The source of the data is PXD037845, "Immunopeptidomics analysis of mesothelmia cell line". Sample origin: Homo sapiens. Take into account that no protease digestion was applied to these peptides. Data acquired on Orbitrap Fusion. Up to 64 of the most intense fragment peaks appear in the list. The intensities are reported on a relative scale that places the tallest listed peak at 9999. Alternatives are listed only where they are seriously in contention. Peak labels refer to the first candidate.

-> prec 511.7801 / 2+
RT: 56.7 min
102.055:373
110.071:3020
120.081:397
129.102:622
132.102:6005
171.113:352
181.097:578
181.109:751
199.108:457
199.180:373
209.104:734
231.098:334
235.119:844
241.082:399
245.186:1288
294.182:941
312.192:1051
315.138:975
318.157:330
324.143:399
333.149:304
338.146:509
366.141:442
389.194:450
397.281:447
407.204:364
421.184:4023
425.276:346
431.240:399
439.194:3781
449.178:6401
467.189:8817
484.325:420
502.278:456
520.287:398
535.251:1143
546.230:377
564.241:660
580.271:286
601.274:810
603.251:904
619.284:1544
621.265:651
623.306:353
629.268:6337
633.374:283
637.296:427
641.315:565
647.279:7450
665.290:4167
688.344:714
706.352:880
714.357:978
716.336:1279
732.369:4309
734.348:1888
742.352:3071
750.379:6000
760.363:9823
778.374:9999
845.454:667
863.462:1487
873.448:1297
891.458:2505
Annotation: 132.102 = y1 +I, 245.186 = y2 +I, 467.189 = b4, 564.241 = b5 +P, 665.290 = b6 +T, 333.149 = b6(2+), 778.374 = b7 +L, 891.458 = b8 +I, 241.082 = b2-18, 449.178 = b4-18, 546.230 = b5-18, 647.279 = b6-18, 324.143 = b6-18(2+), 760.363 = b7-18, 873.448 = b8-18, 102.055 = a1, 231.098 = a2, 439.194 = a4, 637.296 = a6, 750.379 = a7, 863.462 = a8, 171.113 = int. PT-28, 181.097 = int. PT-18, 181.109 = int. AH-28, 199.108 = int. PT, 209.104 = int. AH, 235.119 = int. HP, 294.182 = int. PTL-18, 312.192 = int. PTL, 338.146 = int. EAH, 407.204 = int. AHPT, 425.276 = int. PTLI, 110.071 = Imm-H
Rank 1: EEAHPTLII
Estimated probability: 99%
Molecular formula: C46H75N11O15
Bond coverage: 5 of 8
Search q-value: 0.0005
Taxon: Homo sapiens
Measured neutral mass: 1021.546 Da